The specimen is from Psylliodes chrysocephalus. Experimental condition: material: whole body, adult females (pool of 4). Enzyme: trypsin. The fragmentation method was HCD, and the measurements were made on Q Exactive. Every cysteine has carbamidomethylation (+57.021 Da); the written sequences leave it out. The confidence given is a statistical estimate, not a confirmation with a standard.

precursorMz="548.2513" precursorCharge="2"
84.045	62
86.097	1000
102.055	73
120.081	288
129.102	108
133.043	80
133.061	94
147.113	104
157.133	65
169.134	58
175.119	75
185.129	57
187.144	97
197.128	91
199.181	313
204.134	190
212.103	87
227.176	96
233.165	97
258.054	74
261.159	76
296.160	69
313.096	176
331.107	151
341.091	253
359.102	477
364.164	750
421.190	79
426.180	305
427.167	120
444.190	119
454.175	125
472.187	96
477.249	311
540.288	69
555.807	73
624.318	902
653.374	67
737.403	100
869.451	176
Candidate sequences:
1. CN[Ammonia-loss]TIFICGK [medium]
Measured neutral mass: 1094.488 Da
Fragment matches: imm. L/I 86.097, imm. F 120.081, y1-H2O+ 129.102, a1+ 133.043, y1+ 147.113, y2+ 204.134, IF-CO internal 233.165, b2+ 258.054, IF internal 261.159, a3+ 331.107, b3-H2O+ 341.091, b3+ 359.102, y3+ 364.164, FIC internal 421.190, a4+ 444.190, b4-H2O+ 454.175, b4+ 472.187, y4+ 477.249, y5+ 624.318, y6+ 737.403